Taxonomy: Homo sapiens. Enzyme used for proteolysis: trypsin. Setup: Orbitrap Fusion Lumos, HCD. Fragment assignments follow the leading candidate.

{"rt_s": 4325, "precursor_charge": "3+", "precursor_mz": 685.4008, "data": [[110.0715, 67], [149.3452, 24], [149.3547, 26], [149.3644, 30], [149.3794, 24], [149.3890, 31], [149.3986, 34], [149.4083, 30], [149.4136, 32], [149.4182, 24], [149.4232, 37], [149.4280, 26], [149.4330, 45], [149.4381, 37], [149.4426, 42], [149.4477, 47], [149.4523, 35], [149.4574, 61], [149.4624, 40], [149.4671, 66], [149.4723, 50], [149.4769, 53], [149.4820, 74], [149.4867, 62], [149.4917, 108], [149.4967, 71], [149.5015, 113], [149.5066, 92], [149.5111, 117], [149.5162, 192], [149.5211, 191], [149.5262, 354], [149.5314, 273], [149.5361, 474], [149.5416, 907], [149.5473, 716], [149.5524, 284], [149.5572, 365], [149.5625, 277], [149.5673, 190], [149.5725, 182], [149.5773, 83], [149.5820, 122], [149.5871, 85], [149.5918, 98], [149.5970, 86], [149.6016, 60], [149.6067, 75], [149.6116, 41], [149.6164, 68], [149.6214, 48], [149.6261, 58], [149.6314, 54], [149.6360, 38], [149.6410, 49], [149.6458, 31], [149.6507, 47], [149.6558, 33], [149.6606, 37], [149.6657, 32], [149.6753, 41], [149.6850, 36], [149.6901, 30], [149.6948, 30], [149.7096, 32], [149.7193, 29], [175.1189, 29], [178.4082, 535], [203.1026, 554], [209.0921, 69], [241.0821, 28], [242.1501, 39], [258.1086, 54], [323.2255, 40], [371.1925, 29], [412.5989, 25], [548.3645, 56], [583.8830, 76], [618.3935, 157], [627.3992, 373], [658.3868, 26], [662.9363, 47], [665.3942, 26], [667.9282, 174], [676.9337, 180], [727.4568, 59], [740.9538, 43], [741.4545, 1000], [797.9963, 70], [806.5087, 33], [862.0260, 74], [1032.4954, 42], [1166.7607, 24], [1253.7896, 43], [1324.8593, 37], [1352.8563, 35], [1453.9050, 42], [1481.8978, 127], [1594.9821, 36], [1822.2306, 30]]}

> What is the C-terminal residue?
S (serine).

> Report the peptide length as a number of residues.
The peptide has 16 residues.

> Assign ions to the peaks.
203.10 is y2, 371.19 is int EIQ, 548.36 is b7(2+), 583.88 is b8(2+), 618.39 is b9-18(2+), 627.40 is b9(2+), 667.93 is b10-18(2+), 676.93 is b10(2+), 741.45 is b11(2+), 798.00 is b12(2+), 862.03 is b13(2+), 1166.76 is b8, 1253.79 is b9, 1324.86 is a10, 1352.86 is b10, 1453.91 is a11, 1481.90 is b11, 1594.98 is b12

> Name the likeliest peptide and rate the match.
  [+304.2071]-LRPIPITASVEIQEPS (98%)

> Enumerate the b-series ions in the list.
b7, b8, b9, b10, b11, b12 and b13.

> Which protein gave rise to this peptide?
Integrin alpha-6 (ITGA6, P23229), residues 616 to 631.